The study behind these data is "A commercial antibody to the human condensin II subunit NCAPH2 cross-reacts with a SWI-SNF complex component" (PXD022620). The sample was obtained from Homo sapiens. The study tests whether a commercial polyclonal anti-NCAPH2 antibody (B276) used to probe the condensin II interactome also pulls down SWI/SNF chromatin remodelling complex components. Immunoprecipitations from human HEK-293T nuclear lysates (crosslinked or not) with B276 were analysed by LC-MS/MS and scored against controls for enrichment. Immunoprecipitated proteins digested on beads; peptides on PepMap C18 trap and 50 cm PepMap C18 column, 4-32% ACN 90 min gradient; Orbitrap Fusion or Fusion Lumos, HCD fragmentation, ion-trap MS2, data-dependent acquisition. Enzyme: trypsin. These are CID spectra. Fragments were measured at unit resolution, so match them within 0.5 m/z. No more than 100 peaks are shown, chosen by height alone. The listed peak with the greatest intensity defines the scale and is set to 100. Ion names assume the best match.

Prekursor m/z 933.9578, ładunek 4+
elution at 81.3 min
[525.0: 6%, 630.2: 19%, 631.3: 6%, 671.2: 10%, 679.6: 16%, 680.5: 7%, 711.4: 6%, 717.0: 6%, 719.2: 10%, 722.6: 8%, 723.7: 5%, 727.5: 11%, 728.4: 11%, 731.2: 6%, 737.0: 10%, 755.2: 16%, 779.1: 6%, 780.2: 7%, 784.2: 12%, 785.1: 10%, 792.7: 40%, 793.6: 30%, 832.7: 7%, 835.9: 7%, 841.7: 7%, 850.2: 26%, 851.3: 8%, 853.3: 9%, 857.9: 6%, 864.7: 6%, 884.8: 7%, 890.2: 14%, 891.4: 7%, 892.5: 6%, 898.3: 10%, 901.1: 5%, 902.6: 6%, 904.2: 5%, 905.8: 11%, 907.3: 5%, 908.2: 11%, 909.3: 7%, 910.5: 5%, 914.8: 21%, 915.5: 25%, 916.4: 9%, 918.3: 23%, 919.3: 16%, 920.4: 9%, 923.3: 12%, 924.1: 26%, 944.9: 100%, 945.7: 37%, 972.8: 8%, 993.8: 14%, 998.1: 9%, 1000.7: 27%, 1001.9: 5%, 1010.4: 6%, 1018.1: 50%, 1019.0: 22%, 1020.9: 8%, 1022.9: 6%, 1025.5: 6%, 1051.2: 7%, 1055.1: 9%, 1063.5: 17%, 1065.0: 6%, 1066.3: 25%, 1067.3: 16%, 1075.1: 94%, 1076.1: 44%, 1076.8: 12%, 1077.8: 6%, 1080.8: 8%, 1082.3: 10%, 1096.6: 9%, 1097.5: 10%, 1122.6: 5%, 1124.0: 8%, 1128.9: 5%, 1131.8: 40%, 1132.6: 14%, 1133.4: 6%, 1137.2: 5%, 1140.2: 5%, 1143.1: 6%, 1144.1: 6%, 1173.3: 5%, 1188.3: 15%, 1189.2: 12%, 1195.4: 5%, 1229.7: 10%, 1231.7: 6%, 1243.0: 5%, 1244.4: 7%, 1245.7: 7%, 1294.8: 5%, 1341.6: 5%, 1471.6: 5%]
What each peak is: 907.3 y8, 1063.5 y9, 944.9 y16++, 630.2 y16+++, 1018.1 y17++, 1075.1 y18++, 1131.8 y19++, 1188.3 y20++, 1471.6 b12, 923.3 b15++
Best match: FNKDQQSAFYEILNM(+15.99)PNLNEEQRN(+0.98)GFIQSLK, 0.60 / FNKDQQSAFYEILNM(+15.99)PNLNEEQRNGFIQ(+0.98)SLK, 0.15
Precursor neutral mass: 3731.802 Da